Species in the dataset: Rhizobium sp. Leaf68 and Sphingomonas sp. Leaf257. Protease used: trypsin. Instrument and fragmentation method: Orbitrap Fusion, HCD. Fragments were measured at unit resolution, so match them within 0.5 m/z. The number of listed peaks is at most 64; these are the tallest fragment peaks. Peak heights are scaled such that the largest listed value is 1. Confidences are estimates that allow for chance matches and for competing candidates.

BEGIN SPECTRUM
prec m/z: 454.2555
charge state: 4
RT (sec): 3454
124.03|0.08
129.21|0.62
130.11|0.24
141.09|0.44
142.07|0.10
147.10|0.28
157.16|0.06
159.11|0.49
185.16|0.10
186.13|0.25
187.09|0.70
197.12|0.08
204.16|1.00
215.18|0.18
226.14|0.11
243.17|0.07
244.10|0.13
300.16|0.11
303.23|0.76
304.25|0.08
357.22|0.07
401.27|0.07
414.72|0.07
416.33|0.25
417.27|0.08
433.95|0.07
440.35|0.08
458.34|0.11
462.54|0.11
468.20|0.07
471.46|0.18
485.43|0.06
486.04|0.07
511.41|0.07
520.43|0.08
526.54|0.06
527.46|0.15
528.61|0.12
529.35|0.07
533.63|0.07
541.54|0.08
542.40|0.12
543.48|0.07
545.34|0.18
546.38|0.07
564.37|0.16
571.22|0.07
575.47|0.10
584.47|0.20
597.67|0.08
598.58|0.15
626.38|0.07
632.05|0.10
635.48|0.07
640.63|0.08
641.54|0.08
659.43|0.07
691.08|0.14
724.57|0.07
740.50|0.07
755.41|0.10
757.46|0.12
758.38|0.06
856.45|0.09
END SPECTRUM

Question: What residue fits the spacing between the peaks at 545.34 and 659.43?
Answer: Difference 114.09, in line with asparagine (N) (residue mass 114.04).

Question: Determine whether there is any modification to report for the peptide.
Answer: Modifications to report: none.

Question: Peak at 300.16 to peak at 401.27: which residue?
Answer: A gap of 101.11 fits threonine (T), residue mass 101.05.

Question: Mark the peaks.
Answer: [(147.10, "y1 +K"), (204.16, "y2 +G"), (303.23, "y3 +V"), (416.33, "y4 +L"), (545.34, "y5 +E"), (659.43, "y6 +N"), (187.09, "b2 +GE"), (300.16, "b3 +L"), (401.27, "b4 +T"), (757.46, "b7 +DKI"), (635.48, "b12²⁺"), (129.21, "y1-H2O"), (186.13, "y2-H2O"), (691.08, "b13-H2O²⁺"), (159.11, "a2"), (417.27, "y4 isotope"), (546.38, "y5 isotope")]

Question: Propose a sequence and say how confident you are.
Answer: GELTDKIKGNVNELVGK (99%)

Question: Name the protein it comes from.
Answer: CsbD family protein (N4G62_12995, A0ABU5LSN1, Sphingomonas sanguinis), residues 2 to 18; the same sequence is also encoded elsewhere (other genes: 2).

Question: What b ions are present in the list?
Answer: b2, b3, b4, b7 and b12.

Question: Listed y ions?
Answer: y1, y2, y3, y4, y5 and y6.